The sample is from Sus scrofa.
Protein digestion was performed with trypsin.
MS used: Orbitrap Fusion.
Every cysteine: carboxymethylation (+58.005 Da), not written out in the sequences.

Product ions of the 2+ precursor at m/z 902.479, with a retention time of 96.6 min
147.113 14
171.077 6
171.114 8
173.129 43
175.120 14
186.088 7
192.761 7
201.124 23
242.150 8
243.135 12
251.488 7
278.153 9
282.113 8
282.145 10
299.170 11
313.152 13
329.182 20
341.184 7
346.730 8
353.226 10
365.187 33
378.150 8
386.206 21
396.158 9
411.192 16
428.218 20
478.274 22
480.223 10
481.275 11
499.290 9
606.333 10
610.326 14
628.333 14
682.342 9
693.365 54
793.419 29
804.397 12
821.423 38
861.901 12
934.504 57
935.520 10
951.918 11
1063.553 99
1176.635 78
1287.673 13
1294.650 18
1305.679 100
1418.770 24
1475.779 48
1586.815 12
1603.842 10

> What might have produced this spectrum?
TVQGLEIELQSQLSMK, probability 99%

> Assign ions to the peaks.
y1	147.113
y2	278.153
y3	365.187
y4	478.274
y5	606.333
y6	693.365
y7	821.423
y8	934.504
y9	1063.553
y10	1176.635
y11	1305.679
y12	1418.770
y13	1475.779
y14	1603.842
b2	201.124
b3	329.182
b4	386.206
b5	499.290
b6	628.333
y7-NH3	804.397
y11-H2O	1287.673
y14-NH3	1586.815
y14-H2O 2+	793.419
b5-H2O	481.275
b6-H2O	610.326
a2	173.129
int(GL)	171.114
int(QG)	186.088
int(LQ)	242.150
int(LE)	243.135
int(QGL)	299.170
int(QGLE)	428.218

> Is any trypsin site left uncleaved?
No missed cleavages.

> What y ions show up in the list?
y1, y2, y3, y4, y5, y6, y7, y8, y9, y10, y11, y12, y13 and y14.

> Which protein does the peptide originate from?
Keratin 15 (KRT15, A0A8D1RBU8), residues 432 to 447.